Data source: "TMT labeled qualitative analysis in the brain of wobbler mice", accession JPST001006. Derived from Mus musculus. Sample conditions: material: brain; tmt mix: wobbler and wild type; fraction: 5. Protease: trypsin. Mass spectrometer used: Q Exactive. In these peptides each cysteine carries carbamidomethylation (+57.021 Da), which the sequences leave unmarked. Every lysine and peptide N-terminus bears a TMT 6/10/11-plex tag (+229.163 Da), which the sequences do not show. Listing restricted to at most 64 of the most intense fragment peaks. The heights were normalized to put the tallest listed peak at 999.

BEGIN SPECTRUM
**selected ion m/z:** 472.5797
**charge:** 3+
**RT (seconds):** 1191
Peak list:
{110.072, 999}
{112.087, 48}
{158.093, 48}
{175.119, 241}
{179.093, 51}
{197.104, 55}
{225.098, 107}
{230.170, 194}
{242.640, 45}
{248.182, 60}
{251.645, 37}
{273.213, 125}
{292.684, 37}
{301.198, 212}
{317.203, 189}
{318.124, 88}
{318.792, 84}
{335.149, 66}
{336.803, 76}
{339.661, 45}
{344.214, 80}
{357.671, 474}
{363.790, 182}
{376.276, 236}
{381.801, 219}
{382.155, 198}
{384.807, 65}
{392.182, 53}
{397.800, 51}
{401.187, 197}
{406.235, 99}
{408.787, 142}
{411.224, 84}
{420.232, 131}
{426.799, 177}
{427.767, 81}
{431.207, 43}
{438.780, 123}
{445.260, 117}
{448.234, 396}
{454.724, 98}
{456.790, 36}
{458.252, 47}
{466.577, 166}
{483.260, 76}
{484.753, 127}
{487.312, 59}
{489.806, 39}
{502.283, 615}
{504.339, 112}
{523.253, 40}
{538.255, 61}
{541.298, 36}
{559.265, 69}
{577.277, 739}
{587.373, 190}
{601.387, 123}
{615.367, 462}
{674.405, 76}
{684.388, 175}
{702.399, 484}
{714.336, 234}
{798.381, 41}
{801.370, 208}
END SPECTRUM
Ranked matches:
1. NTGLSHELCR: very strong
Formula: C55[13C]4H99N18[15N]O19S | Calculated monoisotopic mass: 1414.7190 Da | Bonds covered: 9 of 9 | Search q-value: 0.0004 | Taxon: Mus musculus | Precursor neutral mass: 1414.717 Da | Order taken from the database: none
Annotated peaks: y1+ = 175.119, y2+ = 335.149, y3+ = 448.234, y4+ = 577.277, y5+ = 714.336, y5++ = 357.671, y6+ = 801.370, y6++ = 401.187, b1+ = 344.214, b2+ = 445.260, b3+ = 502.283, b4+ = 615.367, b5+ = 702.399, b6++ = 420.232, b7++ = 484.753, b8++ = 541.298, y1-NH3+ = 158.093, y2-NH3+ = 318.124, y3-NH3+ = 431.207, y4-H2O+ = 559.265, y6-H2O++ = 392.182, b5-H2O+ = 684.388, b6-H2O++ = 411.224, a4+ = 587.373, a5+ = 674.405, p-H2O+++ = 466.577, int(SH-CO) = 197.104, int(SH) = 225.098, imm. H = 110.072, imm. R-NH3 = 112.087, cleaved tag = 230.170